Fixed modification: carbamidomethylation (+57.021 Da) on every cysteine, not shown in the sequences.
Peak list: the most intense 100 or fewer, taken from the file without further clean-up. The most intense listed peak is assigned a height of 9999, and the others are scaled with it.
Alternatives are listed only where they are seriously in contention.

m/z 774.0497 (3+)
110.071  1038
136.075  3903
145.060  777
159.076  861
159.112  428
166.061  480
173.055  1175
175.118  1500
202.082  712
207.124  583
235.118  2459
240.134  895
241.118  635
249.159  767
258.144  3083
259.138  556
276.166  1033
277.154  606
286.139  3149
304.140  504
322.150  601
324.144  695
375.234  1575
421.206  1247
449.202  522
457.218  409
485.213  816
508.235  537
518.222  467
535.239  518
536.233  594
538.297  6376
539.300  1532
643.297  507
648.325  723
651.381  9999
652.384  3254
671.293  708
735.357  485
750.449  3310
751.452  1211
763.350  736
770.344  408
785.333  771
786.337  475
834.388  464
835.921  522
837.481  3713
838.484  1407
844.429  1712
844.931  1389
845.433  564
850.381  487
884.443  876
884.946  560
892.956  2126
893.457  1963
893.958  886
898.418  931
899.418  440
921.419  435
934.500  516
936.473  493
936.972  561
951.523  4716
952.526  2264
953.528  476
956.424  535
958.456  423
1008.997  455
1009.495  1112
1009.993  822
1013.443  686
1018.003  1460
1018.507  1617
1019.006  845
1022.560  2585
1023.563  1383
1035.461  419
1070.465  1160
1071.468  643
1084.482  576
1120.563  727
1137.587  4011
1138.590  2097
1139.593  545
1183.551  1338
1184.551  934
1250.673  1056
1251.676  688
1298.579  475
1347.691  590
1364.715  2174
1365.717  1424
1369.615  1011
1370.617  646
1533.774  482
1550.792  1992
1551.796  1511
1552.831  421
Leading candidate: N(+0.98)GIYSPHWNLN(+0.98)ANSVIYVTR (0.95)
Modified residues: deamidation on N1 and deamidation on N11
Bond coverage: 18 of 19
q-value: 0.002
Observed mass: 2319.127 Da
Order taken from the database: N1-G2
Identified fragments: 175.12 = y1, 276.17 = y2, 375.23 = y3, 538.30 = y4, 651.38 = y5, 750.45 = y6, 837.48 = y7, 951.52 = y8, 1022.56 = y9, 1137.59 = y10, 1250.67 = y11, 1364.72 = y12, 1550.79 = y13, 844.43 = y14^2+, 892.96 = y15^2+, 936.47 = y16^2+, 1018.00 = y17^2+, 173.06 = b2, 286.14 = b3, 449.20 = b4, 536.23 = b5, 770.34 = b7, 956.42 = b8, 1070.47 = b9, 1183.55 = b10, 1298.58 = b11, 1369.62 = b12, 259.14 = y2-NH3, 934.50 = y8-NH3, 1120.56 = y10-NH3, 1347.69 = y12-NH3, 1533.77 = y13-NH3, 835.92 = y14-NH3^2+, 884.44 = y15-NH3^2+, 1009.00 = y17-H2O^2+, 1009.50 = y17-NH3^2+, 518.22 = b5-H2O, 145.06 = a2, 258.14 = a3, 421.21 = a4, 508.24 = a5, 202.08 = int. NS, 207.12 = int. PH-CO, 235.12 = int. PH, 249.16 = int. IY-CO, 277.15 = int. IY, 304.14 = int. SPH-H2O, 322.15 = int. SPH, 324.14 = int. HW, 485.21 = int. YSPH, 535.24 = int. PHWN, 648.33 = int. PHWNL, 763.35 = int. PHWNLN(+0.98), 110.07 = imm. H, 136.08 = imm. Y, 539.30 = y4 isotope, 652.38 = y5 isotope, 751.45 = y6 isotope, 838.48 = y7 isotope, 844.93 = y14^2+ isotope, 845.43 = y14^2+ 2nd isotope, 884.95 = y15-NH3^2+ isotope, 893.46 = y15^2+ isotope, 893.96 = y15^2+ 2nd isotope, 936.97 = y16^2+ isotope, 952.53 = y8 isotope, 953.53 = y8 2nd isotope, 1009.99 = y17-NH3^2+ isotope, 1018.51 = y17^2+ isotope, 1019.01 = y17^2+ 2nd isotope, 1023.56 = y9 isotope, 1071.47 = b9 isotope, 1138.59 = y10 isotope, 1139.59 = y10 2nd isotope, 1184.55 = b10 isotope, 1251.68 = y11 isotope, 1365.72 = y12 isotope, 1370.62 = b12 isotope, 1551.80 = y13 isotope

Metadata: Protease used: trypsin. Fragmentation was carried out by HCD, with Orbitrap Exploris 480 as the instrument.